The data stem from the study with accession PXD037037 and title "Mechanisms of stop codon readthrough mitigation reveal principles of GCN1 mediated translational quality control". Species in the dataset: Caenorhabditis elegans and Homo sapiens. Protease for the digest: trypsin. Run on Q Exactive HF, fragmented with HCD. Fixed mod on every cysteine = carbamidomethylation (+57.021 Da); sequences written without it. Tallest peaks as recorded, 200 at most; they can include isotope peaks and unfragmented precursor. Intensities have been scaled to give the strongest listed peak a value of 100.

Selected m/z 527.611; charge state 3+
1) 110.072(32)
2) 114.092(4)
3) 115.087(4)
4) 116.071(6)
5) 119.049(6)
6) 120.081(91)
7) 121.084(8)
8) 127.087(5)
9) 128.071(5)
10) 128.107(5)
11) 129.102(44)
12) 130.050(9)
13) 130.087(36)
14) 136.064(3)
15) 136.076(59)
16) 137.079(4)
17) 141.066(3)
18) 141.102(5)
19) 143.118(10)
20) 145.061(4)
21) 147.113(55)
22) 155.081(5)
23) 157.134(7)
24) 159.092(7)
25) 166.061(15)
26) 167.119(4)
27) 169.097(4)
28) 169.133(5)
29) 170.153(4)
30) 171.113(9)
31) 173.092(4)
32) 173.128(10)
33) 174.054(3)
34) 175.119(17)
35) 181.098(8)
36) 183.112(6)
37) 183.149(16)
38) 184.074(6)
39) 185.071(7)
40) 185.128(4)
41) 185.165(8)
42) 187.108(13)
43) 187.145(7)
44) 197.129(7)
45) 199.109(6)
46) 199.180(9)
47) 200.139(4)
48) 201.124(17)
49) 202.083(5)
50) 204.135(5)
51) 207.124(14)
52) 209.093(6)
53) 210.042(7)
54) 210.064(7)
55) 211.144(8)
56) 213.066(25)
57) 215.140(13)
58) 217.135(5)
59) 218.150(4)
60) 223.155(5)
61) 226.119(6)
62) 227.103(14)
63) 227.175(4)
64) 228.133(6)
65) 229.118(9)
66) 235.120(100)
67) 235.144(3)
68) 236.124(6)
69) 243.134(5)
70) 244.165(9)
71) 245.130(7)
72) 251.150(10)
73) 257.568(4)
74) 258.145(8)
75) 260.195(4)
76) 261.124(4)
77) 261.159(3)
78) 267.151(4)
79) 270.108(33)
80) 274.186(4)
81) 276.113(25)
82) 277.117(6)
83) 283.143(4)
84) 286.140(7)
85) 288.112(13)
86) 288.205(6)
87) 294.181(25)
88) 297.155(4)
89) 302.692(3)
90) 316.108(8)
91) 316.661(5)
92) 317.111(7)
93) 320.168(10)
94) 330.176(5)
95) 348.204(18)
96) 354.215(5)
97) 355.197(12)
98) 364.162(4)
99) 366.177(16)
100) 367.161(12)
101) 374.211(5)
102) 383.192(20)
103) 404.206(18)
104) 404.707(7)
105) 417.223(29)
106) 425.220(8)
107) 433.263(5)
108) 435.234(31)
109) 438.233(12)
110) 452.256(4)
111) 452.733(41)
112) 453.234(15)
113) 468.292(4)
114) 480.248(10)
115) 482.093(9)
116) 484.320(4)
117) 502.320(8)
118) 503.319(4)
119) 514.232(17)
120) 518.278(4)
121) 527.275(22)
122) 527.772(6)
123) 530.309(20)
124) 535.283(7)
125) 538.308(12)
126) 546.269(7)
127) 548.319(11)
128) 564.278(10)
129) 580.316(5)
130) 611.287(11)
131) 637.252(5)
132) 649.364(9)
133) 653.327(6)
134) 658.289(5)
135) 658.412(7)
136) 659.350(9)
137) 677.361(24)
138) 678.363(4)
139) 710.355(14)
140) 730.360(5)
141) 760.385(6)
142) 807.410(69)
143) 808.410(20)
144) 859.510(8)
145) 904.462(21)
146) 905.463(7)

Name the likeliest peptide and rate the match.
1. PHISIEPPGDLMFK (99%)

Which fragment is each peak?
110.07 [imm(H)]; 120.08 [imm(F)]; 121.08 [imm(F) isotope]; 127.09 [internal PG-CO]; 129.10 [y1-H2O]; 130.09 [y1-NH3]; 147.11 [y1]; 155.08 [internal PG]; 173.13 [internal IS-CO]; 183.11 [internal IS-H2O]; 199.11 [internal EP-CO]; 201.12 [internal IS]; 207.12 [a2]; 209.09 [internal EP-H2O]; 215.14 [internal IE-CO]; 217.14 [internal LM-CO]; 223.16 [internal HI-CO]; 227.10 [internal EP]; 229.12 [internal DL]; 235.12 [b2]; 236.12 [b2 isotope]; 243.13 [internal IE]; 245.13 [internal LM]; 251.15 [internal HI]; 270.11 [internal PGD]; 286.14 [internal GDL]; 294.18 [y2]; 330.18 [b6-H2O++]; 348.20 [b3]; 367.16 [internal PPGD]; 383.19 [internal PGDL]; 404.21 [y7++]; 404.71 [y7++ isotope]; 417.22 [b4-H2O]; 425.22 [y3]; 435.23 [b4]; 452.73 [y8++]; 453.23 [y8++ isotope]; 480.25 [internal PPGDL]; 514.23 [internal PGDLM]; 530.31 [b5-H2O]; 538.31 [y4]; 548.32 [b5]; 611.29 [internal PPGDLM]; 649.36 [a6]; 653.33 [y5]; 659.35 [b6-H2O]; 677.36 [b6]; 678.36 [b6 isotope]; 710.36 [y6]; 807.41 [y7]; 808.41 [y7 isotope]; 904.46 [y8]; 905.46 [y8 isotope]

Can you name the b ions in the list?
b2, b3, b4, b5 and b6.